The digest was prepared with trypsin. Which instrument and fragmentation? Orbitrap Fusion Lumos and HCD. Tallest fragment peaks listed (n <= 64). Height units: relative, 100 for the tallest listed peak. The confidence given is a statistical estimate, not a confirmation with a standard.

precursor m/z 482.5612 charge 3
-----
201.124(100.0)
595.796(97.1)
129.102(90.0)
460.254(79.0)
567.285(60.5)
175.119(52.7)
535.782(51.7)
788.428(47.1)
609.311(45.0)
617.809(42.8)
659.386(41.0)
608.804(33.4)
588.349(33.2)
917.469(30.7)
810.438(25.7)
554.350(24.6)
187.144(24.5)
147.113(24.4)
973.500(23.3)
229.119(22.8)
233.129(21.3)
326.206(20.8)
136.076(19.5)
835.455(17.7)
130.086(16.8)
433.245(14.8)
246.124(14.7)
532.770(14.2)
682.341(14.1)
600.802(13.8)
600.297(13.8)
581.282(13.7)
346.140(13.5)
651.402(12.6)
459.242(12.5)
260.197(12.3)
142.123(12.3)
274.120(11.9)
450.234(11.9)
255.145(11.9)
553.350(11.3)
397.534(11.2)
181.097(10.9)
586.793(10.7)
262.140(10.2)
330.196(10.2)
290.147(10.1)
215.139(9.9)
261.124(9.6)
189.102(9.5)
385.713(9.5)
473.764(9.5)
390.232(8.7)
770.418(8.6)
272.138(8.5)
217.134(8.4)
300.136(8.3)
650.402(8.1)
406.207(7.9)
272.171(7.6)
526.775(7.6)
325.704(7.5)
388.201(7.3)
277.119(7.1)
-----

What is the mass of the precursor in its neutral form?
It is 1444.662 Da, since (m/z − 1.00728) × 3 gives that value.

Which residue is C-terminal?
It is arginine (R).

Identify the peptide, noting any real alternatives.
#1 ITS[+79.9663]FEEAKGLDR - 99%

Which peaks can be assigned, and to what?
{"175.119": "y1+", "290.147": "y2+", "460.254": "y4+", "588.349": "y5+", "659.386": "y6+", "330.196": "y6++", "788.428": "y7+", "917.469": "y8+", "459.242": "y8++", "532.770": "y9++", "215.139": "b2+", "272.138": "y2-H2O+", "770.418": "y7-H2O+", "385.713": "y7-H2O++", "450.234": "y8-H2O++", "567.285": "y10-H3PO4++", "617.809": "y11-H3PO4++", "187.144": "a2+"}

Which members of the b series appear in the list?
b2.

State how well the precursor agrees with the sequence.
theoretical_mz=482.5606; error=+1.3 ppm.

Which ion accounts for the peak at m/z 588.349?
m/z 588.349 is labelled y5+, which refers to the last 5 residues (KGLDR), charge 1+.

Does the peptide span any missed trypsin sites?
It contains 1, located after K8.